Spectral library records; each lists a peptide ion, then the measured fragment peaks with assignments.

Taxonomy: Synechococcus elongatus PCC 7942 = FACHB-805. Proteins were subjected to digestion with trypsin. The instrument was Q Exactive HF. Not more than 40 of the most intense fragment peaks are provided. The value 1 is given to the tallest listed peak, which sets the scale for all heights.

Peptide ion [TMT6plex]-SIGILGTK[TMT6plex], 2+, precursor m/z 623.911
110.072 ... 0.14
112.087 ... 0.04
120.081 ... 0.32
133.061 ... 0.06
136.076 ... 0.24
143.118 ... 0.05
157.134 ... 0.05
158.092 ... 0.05
173.150 ... 0.05
175.119 ... 0.20
176.160 ... 0.10
183.149 ... 0.05
186.153 ... 0.05
188.160 ... 0.11
229.166 ... 0.04
230.170 ... 1.00 "tag ion"
248.139 ... 0.05
248.181 ... 0.46
289.207 ... 0.15 "a(1)"
317.202 ... 0.45 "b(1)"
376.276 ... 0.29 "y(1)"
402.291 ... 0.13 "a(2)"
430.286 ... 0.18 "b(2)"
447.230 ... 0.04
477.323 ... 0.13 "y(2)"
487.308 ... 0.45 "b(3)"
534.345 ... 0.41 "y(3)"
572.397 ... 0.16 "a(4)"
576.335 ... 0.05
600.392 ... 0.35 "b(4)"
614.905 ... 0.05 "precursor-18^2+"
647.429 ... 0.33 "y(4)"
713.475 ... 0.19 "b(5)"
760.514 ... 0.05 "y(5)"
770.500 ... 0.07 "b(6)"
817.534 ... 0.22 "y(6)"
930.619 ... 0.11 "y(7)"
1017.651 ... 0.09
1088.688 ... 0.22
1089.688 ... 0.35
Estimated probability: 0.99

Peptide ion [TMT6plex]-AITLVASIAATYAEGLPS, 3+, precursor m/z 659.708
120.081 ... 0.04
136.076 ... 0.20 "imm. Y"
173.092 ... 0.03 "internal AT"
175.119 ... 0.05
185.129 ... 0.03 "internal IA"
201.087 ... 0.05 "internal AE"
201.124 ... 0.03 "internal SI"
203.103 ... 1.00 "y(2)"
207.113 ... 0.03 "internal YA-28"
211.393 ... 0.08
226.119 ... 0.05
230.170 ... 0.05 "tag ion"
235.108 ... 0.05 "internal YA"
237.123 ... 0.04 "internal TY-28"
240.134 ... 0.06
258.108 ... 0.08 "internal AEG"
265.118 ... 0.03 "internal TY"
290.150 ... 0.03
301.207 ... 0.04 "b(1)"
305.710 ... 0.03
318.145 ... 0.03
364.249 ... 0.18
376.276 ... 0.04
399.768 ... 0.15
414.291 ... 0.08 "b(2)"
434.279 ... 0.19
443.284 ... 0.10
490.821 ... 0.20
497.328 ... 0.04 "b(3)-18"
499.826 ... 0.03
515.339 ... 0.17 "b(3)"
535.344 ... 0.09
610.412 ... 0.05 "b(4)-18"
628.423 ... 0.48 "b(4)"
727.492 ... 0.26 "b(5)"
798.529 ... 0.19 "b(6)"
867.550 ... 0.36 "b(7)-18"
885.561 ... 0.22 "b(7)"
980.635 ... 0.07 "b(8)-18"
1069.682 ... 0.05 "b(9)"
Estimated probability: 0.99

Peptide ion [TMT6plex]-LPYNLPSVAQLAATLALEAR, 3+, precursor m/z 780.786
120.081 ... 0.26
136.076 ... 0.23 "imm. Y"
167.082 ... 0.31 "internal PS-18"
175.119 ... 0.37 "y(1)"
183.149 ... 0.11
185.092 ... 0.17 "internal PS"
200.103 ... 0.16 "internal AQ"
230.170 ... 0.40 "tag ion"
246.156 ... 0.37 "y(2)"
266.150 ... 0.24 "internal PSV-18"
284.160 ... 0.14 "internal PSV"
306.181 ... 0.28
315.259 ... 0.10 "a(1)"
324.191 ... 0.14
343.254 ... 0.47 "b(1)"
355.197 ... 0.14 "internal PSVA"
375.167 ... 0.12 "internal PYN"
376.276 ... 0.30
405.250 ... 0.39
415.752 ... 0.20
423.260 ... 0.23
483.256 ... 0.12 "internal PSVAQ"
488.283 ... 0.11 "y(4)"
548.324 ... 0.12
559.320 ... 0.19 "y(5)"
603.370 ... 0.16 "b(3)"
672.404 ... 0.14 "y(6)"
714.471 ... 0.22
717.413 ... 1.00 "b(4)"
773.452 ... 0.23 "y(7)"
802.502 ... 0.15 "a(5)"
830.498 ... 0.96 "b(5)"
844.489 ... 0.34 "y(8)"
912.572 ... 0.37
915.526 ... 0.54 "y(9)"
996.573 ... 0.17 "b(7)-18"
1014.582 ... 0.15 "b(7)"
1028.614 ... 0.21 "y(10)"
1156.670 ... 0.14 "y(11)"
1227.706 ... 0.11 "y(12)"
Estimated probability: 0.99

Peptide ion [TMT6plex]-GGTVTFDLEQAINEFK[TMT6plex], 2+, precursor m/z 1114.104
120.081 ... 0.09 "imm. F"
175.119 ... 0.10
176.160 ... 0.06
186.153 ... 0.05
188.160 ... 0.06
230.170 ... 1.00 "tag ion"
248.181 ... 0.08
285.145 ... 0.05
287.192 ... 0.13 "b(1)"
316.218 ... 0.05 "a(2)"
344.213 ... 0.11 "b(2)"
361.198 ... 0.05
376.276 ... 0.46 "y(1)"
401.235 ... 0.07
417.266 ... 0.17 "a(3)"
445.261 ... 0.44 "b(3)"
516.334 ... 0.17 "a(4)"
523.344 ... 0.42 "y(2)"
544.329 ... 0.37 "b(4)"
601.351 ... 0.06
627.366 ... 0.08 "b(5)-18"
634.377 ... 0.05 "y(3)-18"
645.377 ... 0.27 "b(5)"
652.387 ... 0.15 "y(3)"
766.430 ... 0.35 "y(4)"
792.445 ... 0.13 "b(6)"
879.514 ... 0.13 "y(5)"
907.472 ... 0.70 "b(7)"
950.550 ... 0.14 "y(6)"
1020.556 ... 0.15 "b(8)"
1078.610 ... 0.10 "y(7)"
1105.607 ... 0.09
1149.600 ... 0.19 "b(9)"
1207.656 ... 0.06 "y(8)"
1277.658 ... 0.16 "b(10)"
1320.738 ... 0.12 "y(9)"
1348.695 ... 0.13 "b(11)"
1461.778 ... 0.05 "b(12)"
1462.783 ... 0.07 "b(12) iso1"
2070.085 ... 0.09
Estimated probability: 0.99

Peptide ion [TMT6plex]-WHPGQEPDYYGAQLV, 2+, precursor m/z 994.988
110.072 ... 0.09 "imm. H"
118.087 ... 0.10 "y(1)"
136.076 ... 0.34 "imm. Y"
175.119 ... 0.14
176.160 ... 0.07
197.129 ... 0.09
200.103 ... 0.10 "internal AQ"
213.087 ... 0.21 "internal PD"
214.155 ... 0.09
221.092 ... 0.09 "internal YG"
230.170 ... 0.53 "tag ion"
248.181 ... 0.26
257.124 ... 0.14 "internal GAQ"
283.140 ... 0.12 "internal PGQ"
341.218 ... 0.09 "y(3)-18"
345.197 ... 0.07
376.150 ... 0.15 "internal PDY"
376.276 ... 0.07
388.255 ... 0.10 "a(1)"
412.183 ... 0.17 "internal PGQE"
416.250 ... 0.41 "b(1)"
418.224 ... 0.11
468.748 ... 0.06
482.746 ... 0.33
525.314 ... 0.25 "a(2)"
553.309 ... 1.00 "b(2)"
588.786 ... 0.55 "b(8)^2+"
624.263 ... 0.12 "internal PGQEPD"
656.319 ... 0.18
659.320 ... 0.09
670.317 ... 0.16 "b(9)^2+"
670.819 ... 0.20 "b(9)^2+ iso1"
707.383 ... 0.07 "b(4)"
772.403 ... 0.10
780.360 ... 0.11 "b(11)^2+"
780.861 ... 0.16 "b(11)^2+ iso1"
835.441 ... 0.15 "b(5)"
936.489 ... 0.08 "a(6)"
964.484 ... 0.30 "b(6)"
1176.564 ... 0.12 "b(8)"
Estimated probability: 0.99

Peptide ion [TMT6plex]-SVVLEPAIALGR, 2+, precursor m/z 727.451
110.072 ... 0.95
112.087 ... 0.09 "imm. R-17"
120.081 ... 0.93
136.076 ... 0.14
158.093 ... 0.18 "y(1)-17"
167.093 ... 0.10
169.097 ... 0.09
175.119 ... 0.73 "y(1)"
183.149 ... 0.13
188.160 ... 0.09
230.170 ... 1.00 "tag ion"
233.165 ... 0.29
248.181 ... 0.47
317.202 ... 0.22 "b(1)"
343.254 ... 0.12
359.213 ... 0.13
376.276 ... 0.20
416.271 ... 0.18 "b(2)"
515.339 ... 0.17 "b(3)"
548.280 ... 0.10
587.315 ... 0.09
601.339 ... 0.23
614.335 ... 0.10
628.421 ... 0.14 "b(4)"
684.367 ... 0.17
697.436 ... 0.27 "y(7)"
714.423 ... 0.10
724.766 ... 0.10
729.464 ... 0.10
734.098 ... 0.17
734.432 ... 0.15
757.466 ... 0.23 "b(5)"
790.457 ... 0.09
925.556 ... 0.10 "b(7)"
939.563 ... 0.09 "y(9)"
958.493 ... 0.41
972.548 ... 0.15
1038.633 ... 0.10 "b(8)"
1194.613 ... 0.18
1296.769 ... 0.13
Estimated probability: 0.99